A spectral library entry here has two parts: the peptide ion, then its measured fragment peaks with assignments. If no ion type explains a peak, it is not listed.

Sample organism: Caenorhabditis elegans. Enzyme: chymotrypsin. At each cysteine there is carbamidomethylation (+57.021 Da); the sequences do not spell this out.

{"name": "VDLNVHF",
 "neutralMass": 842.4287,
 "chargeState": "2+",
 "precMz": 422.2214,
 "peaks": [[110.071, 447, "imm H"], [120.081, 175, "imm F"], [166.086, 109, "y1"], [187.108, 305, "a2"], [215.103, 178, "b2"], [285.135, 182, "y2-H2O"], [303.145, 999, "y2"], [343.161, 340, "internal-DLN"], [402.214, 107, "y3"], [414.235, 58, "a4"], [442.230, 55, "b4"], [499.230, 47, "y4-NH3"], [516.257, 55, "y4"], [629.340, 62, "y5"], [744.370, 63, "y6"]]}
Confidence: high

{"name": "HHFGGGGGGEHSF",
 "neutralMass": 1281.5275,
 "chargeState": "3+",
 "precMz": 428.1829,
 "peaks": [[115.050, 171, "internal-GG"], [120.081, 754, "imm F"], [138.066, 54, "b2^2"], [166.086, 175, "y1"], [172.072, 47, "internal-GGG"], [225.098, 181, "internal-HS"], [247.130, 150, "a2"], [249.098, 74, "internal-EH-H2O"], [253.118, 91, "y2"], [257.140, 44, "internal-HF-CO"], [267.109, 101, "internal-EH"], [275.125, 999, "b2"], [285.134, 61, "internal-HF"], [306.120, 80, "internal-GEH-H2O"], [324.130, 80, "internal-GEH"], [372.166, 171, "y3-H2O"], [381.152, 110, "internal-GGEH"], [390.177, 231, "y3"], [399.177, 40, "internal-HFGG"], [404.183, 311, "b3-H2O"], [422.193, 159, "b3"], [479.215, 329, "b4"], [501.208, 85, "y4-H2O"], [508.241, 74, "a5"], [519.221, 73, "y4"], [536.237, 374, "b5"], [558.229, 70, "y5-H2O"], [565.263, 102, "a6"], [575.246, 38, "b6-H2O"], [576.241, 224, "y5"], [593.257, 230, "b6"], [615.252, 66, "y6-H2O"], [633.262, 200, "y6"], [650.279, 107, "b7"], [690.282, 70, "y7"], [764.320, 64, "b9"]]}
Confidence: high

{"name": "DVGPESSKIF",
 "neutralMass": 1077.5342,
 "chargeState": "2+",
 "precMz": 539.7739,
 "peaks": [[120.081, 174, "imm F"], [127.087, 200, "internal-GP-CO"], [155.082, 200, "internal-GP"], [166.086, 276, "y1"], [187.108, 999, "a2"], [198.124, 23, "internal-SK-H2O"], [199.108, 57, "internal-PE-CO"], [215.103, 227, "b2"], [216.135, 90, "internal-SK"], [227.103, 108, "internal-PE"], [272.125, 43, "b3"], [279.171, 79, "y2"], [284.125, 120, "internal-GPE"], [285.156, 26, "internal-SSK-H2O"], [296.125, 24, "internal-PES-H2O"], [303.167, 104, "internal-SSK"], [311.209, 22, "internal-SKI-H2O"], [314.135, 52, "internal-PES"], [329.219, 33, "internal-SKI"], [371.157, 53, "internal-GPES"], [401.168, 28, "internal-PESS"], [407.266, 68, "y3"], [416.251, 142, "internal-SSKI"], [494.298, 66, "y4"], [529.263, 144, "internal-PESSK"], [581.330, 161, "y5"], [642.347, 106, "internal-PESSKI"], [692.362, 74, "y6-H2O"], [710.372, 137, "y6"], [789.416, 53, "y7-H2O"], [807.426, 310, "y7"], [846.437, 30, "y8-H2O"], [864.447, 124, "y8"], [913.465, 25, "b9"]]}
Confidence: high